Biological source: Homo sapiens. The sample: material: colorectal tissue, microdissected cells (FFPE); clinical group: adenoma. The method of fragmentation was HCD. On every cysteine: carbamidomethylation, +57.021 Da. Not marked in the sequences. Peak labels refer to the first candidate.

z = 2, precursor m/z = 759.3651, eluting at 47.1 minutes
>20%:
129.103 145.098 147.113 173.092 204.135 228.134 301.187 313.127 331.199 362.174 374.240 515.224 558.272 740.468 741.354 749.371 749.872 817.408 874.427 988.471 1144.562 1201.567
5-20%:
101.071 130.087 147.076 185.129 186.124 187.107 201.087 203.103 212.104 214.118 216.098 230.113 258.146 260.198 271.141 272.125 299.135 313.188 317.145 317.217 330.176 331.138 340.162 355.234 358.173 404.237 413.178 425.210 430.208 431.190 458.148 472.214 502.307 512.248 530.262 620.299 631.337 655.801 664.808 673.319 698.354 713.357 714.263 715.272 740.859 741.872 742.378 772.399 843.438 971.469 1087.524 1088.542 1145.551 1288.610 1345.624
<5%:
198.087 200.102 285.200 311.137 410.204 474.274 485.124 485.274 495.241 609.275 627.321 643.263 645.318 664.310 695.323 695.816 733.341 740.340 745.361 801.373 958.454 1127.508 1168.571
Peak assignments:
- imm Q, 101.071
- y(1)-H2O, 129.103
- y(1)-NH3, 130.087
- a(2), 145.098
- y(1), 147.113
- b(2), 173.092
- y(2)-H2O, 186.124
- y(2)-NH3, 187.107
- AGS-H2O internal, 198.087
- y(2), 204.135
- b(3)-H2O, 212.104
- VN internal, 214.118
- AGS internal, 216.098
- GLG internal, 228.134
- b(3), 230.113
- GVN internal, 271.141
- b(4)-H2O, 299.135
- b(4), 317.145
- y(3), 317.217
- y(4), 374.240
- b(6)-H2O, 413.178
- b(6), 431.190
- y(5)-NH3, 485.274
- y(5), 502.307
- b(7)-H2O, 512.248
- b(7), 530.262
- y(6), 631.337
- y(15)-H2O²⁺, 664.310
- y(15)-NH3²⁺, 664.808
- y(15)²⁺, 673.319
- b(10)-H2O, 740.340
- y(7)-H2O, 742.378
- y(8), 817.408
- y(9), 874.427
- y(10), 988.471
- y(11), 1087.524
- y(12), 1144.562
- y(13), 1201.567
- y(14), 1288.610
- y(15), 1345.624
Top candidate: TAGSGGVNGGEEQGLGK
ID confidence: 99%
PTMs: none
Mass error: +2.6 ppm
Bonds covered: 14 of 16
Protein's organism: Homo sapiens
Precursor neutral mass: 1516.716 Da